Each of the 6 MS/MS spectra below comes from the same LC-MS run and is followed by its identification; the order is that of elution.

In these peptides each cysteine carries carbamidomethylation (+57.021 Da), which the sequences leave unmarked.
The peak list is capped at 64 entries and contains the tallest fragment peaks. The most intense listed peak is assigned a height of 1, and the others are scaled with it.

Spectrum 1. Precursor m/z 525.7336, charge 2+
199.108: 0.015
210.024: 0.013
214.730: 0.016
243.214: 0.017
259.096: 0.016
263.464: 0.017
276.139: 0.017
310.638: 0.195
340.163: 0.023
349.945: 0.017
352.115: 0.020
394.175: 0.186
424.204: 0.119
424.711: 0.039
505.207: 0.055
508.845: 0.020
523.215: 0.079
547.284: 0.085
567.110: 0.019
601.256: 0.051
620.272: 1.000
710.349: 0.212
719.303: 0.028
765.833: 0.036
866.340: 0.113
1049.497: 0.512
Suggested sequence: ALM[Oxidation]CEEGPK (strong, 90%)
Monoisotopic mass: 1049.4522 Da
Backbone bonds with an ion: 2 of 8
Observed mass: 1049.453 Da
Assignments: y7 at 866.34; y6 at 719.30

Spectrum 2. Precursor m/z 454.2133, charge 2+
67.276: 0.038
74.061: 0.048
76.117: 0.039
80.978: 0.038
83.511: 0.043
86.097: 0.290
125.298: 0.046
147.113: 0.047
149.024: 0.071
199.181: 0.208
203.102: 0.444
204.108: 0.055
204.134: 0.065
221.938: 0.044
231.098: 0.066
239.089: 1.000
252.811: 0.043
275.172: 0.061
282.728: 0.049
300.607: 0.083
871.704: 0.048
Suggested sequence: TEDMGVAGK (very strong, 98%)
Monoisotopic mass: 906.4117 Da
Backbone bonds with an ion: 4 of 8
Observed mass: 906.412 Da
Assignments: a2 at 203.10; b2 at 231.10; y2 at 204.13; y3 at 275.17; a1 at 74.06; y1 at 147.11

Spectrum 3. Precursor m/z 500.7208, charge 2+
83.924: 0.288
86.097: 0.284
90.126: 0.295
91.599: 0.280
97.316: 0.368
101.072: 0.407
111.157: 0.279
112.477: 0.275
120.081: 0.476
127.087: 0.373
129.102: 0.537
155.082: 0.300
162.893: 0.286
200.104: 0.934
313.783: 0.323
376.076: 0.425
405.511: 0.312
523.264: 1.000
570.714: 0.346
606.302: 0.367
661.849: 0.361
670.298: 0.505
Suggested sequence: GAAMM[Oxidation]AYNR (strong, 90%)
Monoisotopic mass: 999.4266 Da
Backbone bonds with an ion: 3 of 8
Observed mass: 999.427 Da
Assignments: y4 at 523.26; b3 at 200.10; y5 at 670.30; a2 at 101.07; y5-CH4SO at 606.30

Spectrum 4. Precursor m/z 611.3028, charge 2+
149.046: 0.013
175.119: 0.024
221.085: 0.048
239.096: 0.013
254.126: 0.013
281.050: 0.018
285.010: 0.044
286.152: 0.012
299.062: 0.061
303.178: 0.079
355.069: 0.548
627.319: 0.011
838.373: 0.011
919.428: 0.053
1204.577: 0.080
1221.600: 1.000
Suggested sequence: NRIENYEQR (strong, 90%)
Monoisotopic mass: 1220.5898 Da
Backbone bonds with an ion: 4 of 8
Observed mass: 1220.591 Da
Assignments: p at 1221.60; y2 at 303.18; b7 at 919.43; y1 at 175.12; b2-NH3 at 254.13; y2-NH3 at 286.15; b5 at 627.32; y6 at 838.37

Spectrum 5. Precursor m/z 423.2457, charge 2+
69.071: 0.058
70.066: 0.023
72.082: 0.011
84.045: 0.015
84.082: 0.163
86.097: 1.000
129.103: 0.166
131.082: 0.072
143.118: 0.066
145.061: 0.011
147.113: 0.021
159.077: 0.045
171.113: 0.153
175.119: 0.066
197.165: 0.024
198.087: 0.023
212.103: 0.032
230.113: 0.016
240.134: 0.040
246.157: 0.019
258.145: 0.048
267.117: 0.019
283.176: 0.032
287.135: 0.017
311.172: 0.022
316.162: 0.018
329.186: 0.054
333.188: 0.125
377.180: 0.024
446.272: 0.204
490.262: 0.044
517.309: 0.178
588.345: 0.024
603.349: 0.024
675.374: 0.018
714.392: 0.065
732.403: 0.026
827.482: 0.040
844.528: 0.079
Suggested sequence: IGSAALSAR (very strong, 99%)
Monoisotopic mass: 844.4767 Da
Backbone bonds with an ion: 8 of 8
Observed mass: 844.477 Da
Assignments: imm(L/I) at 86.10; y4 at 446.27; y5 at 517.31; b2 at 171.11; y3 at 333.19; int. SA-CO at 131.08; y1 at 175.12; a2 at 143.12; y8-H2O at 714.39; b4 at 329.19; b3 at 258.15; int. SA at 159.08; b3-H2O at 240.13; int. SAA-H2O at 212.10; y8 at 732.40; y6 at 588.35; b4-H2O at 311.17; y2 at 246.16; y3-NH3 at 316.16; y7 at 675.37; int. GSAA at 287.14; int. SAA at 230.11; int. GS at 145.06

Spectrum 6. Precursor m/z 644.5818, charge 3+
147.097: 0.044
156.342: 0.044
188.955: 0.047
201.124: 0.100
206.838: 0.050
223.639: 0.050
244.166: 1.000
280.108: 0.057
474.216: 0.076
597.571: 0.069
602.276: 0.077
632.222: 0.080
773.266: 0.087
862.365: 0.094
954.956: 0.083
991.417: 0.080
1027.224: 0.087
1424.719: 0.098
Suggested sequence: M[Oxidation]SESQSM[Oxidation]QEEMQDDPK (strong, 85%); something else (very weak, 15%)
Monoisotopic mass: 1930.7231 Da
Backbone bonds with an ion: 5 of 15
Observed mass: 1930.724 Da
Assignments: y2 at 244.17; y7 at 862.37; y8 at 991.42; y5 at 602.28; y4 at 474.22

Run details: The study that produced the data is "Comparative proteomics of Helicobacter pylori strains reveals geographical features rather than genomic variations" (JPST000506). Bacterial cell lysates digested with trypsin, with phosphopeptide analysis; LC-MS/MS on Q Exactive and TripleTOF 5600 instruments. The peptides come from proteins digested with trypsin.